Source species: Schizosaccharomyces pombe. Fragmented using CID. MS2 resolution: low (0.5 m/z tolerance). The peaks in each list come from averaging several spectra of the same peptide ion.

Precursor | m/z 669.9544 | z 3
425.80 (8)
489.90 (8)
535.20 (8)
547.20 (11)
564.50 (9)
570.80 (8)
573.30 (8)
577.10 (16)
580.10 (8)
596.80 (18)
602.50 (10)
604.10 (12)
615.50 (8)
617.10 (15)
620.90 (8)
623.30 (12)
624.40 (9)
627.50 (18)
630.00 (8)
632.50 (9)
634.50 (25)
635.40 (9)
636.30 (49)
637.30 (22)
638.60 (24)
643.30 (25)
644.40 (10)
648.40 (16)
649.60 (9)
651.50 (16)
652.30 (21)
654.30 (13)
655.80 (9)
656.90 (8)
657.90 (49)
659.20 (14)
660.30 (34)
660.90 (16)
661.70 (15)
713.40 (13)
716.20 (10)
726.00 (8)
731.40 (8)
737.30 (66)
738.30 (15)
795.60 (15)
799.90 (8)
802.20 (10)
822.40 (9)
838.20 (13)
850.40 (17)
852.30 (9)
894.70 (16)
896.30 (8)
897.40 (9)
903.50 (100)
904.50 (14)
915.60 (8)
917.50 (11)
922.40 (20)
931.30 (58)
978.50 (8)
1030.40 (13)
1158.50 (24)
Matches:
- TTPEEDELDQLC[Carbamidomethyl]DEWK [confident, 99%]
Calculated mass: 2006.8415 Da; Backbone bonds with an ion: 9 of 15; Protein match: Switch-activating protein 1 (sap1, P40847); Location: 105-120
What each peak is: y4 577.10 | y5 737.30 | y6 850.40 | y6²⁺ 425.80 | y7 978.50 | y7²⁺ 489.90 | y8²⁺ 547.20 | y9²⁺ 604.10 | y11²⁺ 726.00 | y14²⁺ 903.50 | b7 802.20 | b8 915.60 | b9 1030.40 | b10 1158.50 | b10²⁺ 580.10 | b11²⁺ 636.30 | b15²⁺ 931.30 | b10-H2O²⁺ 570.80 | y5 iso1 738.30